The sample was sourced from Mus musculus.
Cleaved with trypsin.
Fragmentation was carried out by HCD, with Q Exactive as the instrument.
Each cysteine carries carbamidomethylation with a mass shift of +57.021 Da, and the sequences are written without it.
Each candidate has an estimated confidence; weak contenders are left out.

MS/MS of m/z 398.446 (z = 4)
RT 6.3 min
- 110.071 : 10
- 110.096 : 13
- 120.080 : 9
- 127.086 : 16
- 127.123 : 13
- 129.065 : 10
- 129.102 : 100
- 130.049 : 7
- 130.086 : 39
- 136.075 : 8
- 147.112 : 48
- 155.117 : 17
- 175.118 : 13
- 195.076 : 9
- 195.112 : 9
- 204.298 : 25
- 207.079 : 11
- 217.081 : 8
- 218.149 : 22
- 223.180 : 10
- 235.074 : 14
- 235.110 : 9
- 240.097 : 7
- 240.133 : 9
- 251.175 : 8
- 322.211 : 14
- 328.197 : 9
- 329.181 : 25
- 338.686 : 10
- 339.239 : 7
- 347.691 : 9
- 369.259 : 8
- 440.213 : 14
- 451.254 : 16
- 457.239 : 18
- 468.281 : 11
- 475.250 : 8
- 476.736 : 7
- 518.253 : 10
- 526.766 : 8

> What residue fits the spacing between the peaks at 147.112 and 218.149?
The gap amounts to 71.037; the matching residue is alanine (A) at residue mass 71.037.

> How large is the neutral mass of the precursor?
Taking the proton mass 1.00728 off the m/z and then multiplying by 4 gives 1589.755 Da.

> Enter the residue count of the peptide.
A total of 13 residues.

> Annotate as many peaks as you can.
- y1, 147.112
- y2, 218.149
- y4, 475.250
- b1, 155.117
- b3, 339.239
- b4, 468.281
- y1-H2O, 129.102
- y1-NH3, 130.086
- y3-H2O, 328.197
- y3-NH3, 329.181
- y4-H2O, 457.239
- b2-NH3, 251.175
- b3-NH3, 322.211
- b4-NH3, 451.254
- b6-NH3++, 347.691
- b8-NH3++, 476.736
- a1, 127.123

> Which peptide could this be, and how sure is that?
[+26.0157]-KLAEKDEEM[+15.9949]EQAK
Probability: 90%
Could also be: -

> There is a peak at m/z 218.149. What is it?
Peak at m/z 218.149, assigned y2: the last 2 residues (AK), charge 1+.